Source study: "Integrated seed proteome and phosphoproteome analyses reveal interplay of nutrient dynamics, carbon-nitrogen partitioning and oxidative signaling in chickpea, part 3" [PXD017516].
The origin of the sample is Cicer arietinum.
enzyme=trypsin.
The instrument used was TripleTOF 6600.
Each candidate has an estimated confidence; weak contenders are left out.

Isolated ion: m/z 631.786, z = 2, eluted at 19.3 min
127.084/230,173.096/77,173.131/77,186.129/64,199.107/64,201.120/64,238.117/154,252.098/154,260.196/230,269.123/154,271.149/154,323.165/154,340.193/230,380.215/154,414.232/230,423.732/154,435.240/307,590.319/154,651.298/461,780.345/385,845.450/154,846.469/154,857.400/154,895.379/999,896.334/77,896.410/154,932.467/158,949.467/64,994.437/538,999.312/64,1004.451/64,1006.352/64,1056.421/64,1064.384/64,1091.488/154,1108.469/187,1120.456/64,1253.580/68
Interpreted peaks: 435.240 (y(3) +PYR) | 651.298 (y(5) +SE) | 780.345 (y(6) +E) | 895.379 (y(7) +D) | 994.437 (y(8) +V) | 1108.469 (y(9) +N) | 269.123 (b(3) +GPN) | 252.098 (b(3)-NH3) | 127.084 (a(2))
Matches:
#1 GPNVDESEPYR (99%)
Mods: none
Chemical formula: C53H79N15O21
Monoisotopic mass: 1261.5575 Da
Intensity explained: 50%
Bonds covered: 6 of 10
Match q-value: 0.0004
Source protein: Probable glucan 1,3-alpha-glucosidase (LOC101500239, A0A1S2YCV8)
Position in protein: 235-245
Species: Cicer arietinum
Residues whose order the peaks leave open: G1-P2, S7-E8, P9-R11